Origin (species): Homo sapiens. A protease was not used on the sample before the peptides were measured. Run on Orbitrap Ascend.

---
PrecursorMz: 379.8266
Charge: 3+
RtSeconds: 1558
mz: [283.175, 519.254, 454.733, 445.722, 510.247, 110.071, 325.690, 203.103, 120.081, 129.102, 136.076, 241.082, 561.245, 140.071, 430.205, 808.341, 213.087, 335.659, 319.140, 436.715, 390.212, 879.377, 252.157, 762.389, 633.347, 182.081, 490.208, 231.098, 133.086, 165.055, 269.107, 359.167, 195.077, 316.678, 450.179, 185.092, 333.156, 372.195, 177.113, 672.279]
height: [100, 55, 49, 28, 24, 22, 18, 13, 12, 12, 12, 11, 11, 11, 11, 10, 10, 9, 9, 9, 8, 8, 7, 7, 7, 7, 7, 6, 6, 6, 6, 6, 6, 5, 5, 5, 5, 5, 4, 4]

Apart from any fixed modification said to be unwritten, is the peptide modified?
None to report.

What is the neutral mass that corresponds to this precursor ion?
The calculation (m/z − 1.00728) × 3 returns 1136.458 Da.

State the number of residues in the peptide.
It contains 9 residues.

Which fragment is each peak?
Imm-H	110.071
Imm-Y	136.076
y1+	182.081
a2+	231.098
b2-H2O+	241.082
y2+	319.140
y3+	450.179
y6+	808.341
y7+	879.377

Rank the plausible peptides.
#1 EEARSDMHY, probability 99%